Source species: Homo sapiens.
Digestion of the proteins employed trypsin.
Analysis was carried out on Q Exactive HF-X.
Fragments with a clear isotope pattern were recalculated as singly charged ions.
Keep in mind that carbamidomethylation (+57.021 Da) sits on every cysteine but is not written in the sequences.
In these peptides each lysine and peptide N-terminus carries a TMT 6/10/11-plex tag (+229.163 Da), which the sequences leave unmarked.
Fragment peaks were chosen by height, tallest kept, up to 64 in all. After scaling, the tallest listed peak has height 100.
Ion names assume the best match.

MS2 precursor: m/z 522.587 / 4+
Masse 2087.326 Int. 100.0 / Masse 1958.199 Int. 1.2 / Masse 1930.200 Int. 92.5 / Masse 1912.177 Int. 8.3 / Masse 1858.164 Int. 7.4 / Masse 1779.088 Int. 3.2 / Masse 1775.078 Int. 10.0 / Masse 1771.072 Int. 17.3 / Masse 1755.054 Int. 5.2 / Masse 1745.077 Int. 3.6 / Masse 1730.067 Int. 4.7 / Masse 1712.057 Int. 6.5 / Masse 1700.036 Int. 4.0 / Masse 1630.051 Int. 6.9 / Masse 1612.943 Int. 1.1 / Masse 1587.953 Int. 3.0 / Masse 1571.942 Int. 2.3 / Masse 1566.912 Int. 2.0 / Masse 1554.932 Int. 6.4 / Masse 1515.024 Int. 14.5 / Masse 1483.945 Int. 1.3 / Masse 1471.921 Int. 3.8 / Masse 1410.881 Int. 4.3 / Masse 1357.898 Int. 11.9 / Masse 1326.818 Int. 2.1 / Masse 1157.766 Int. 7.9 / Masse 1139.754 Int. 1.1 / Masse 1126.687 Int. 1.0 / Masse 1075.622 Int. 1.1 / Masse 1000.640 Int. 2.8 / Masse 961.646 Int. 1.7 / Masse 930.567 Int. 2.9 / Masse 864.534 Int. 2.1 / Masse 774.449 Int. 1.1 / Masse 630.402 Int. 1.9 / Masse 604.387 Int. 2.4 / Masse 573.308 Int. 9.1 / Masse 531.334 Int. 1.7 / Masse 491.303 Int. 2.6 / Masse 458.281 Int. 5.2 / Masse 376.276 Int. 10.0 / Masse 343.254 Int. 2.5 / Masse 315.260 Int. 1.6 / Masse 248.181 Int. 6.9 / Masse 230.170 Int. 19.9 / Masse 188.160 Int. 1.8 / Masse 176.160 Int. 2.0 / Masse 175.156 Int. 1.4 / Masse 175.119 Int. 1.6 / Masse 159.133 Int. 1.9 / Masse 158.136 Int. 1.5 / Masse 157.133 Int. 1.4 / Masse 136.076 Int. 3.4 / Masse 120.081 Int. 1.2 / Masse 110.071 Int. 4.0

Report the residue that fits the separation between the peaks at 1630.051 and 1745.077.
That is a gap of 115.026, so it matches aspartate (D) (residue mass 115.027).

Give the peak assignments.
230.170  intact tag
315.260  a1
343.254  b1
376.276  y1
458.281  b2
491.303  y2
573.308  b3
604.387  y3
864.534  y9-NH3²⁺
930.567  b4
961.646  y4
1126.687  b6
1139.754  y6-H2O
1157.766  y6
1483.945  b7
1515.024  y7
1630.051  y8
1712.057  b9
1745.077  y9
2087.326  prec

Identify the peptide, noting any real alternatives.
IDDKPVKIDK
How sure: 0.99

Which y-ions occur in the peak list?
y1, y2, y3, y4, y6, y7, y8 and y9.

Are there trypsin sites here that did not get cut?
After K7; 1 in total.

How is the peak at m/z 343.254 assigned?
That peak, m/z 343.254, is b1: the first residue (I), charge 1+.

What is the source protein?
Signal peptidase complex subunit 2 (SPCS2, Q15005), residues 41 to 50.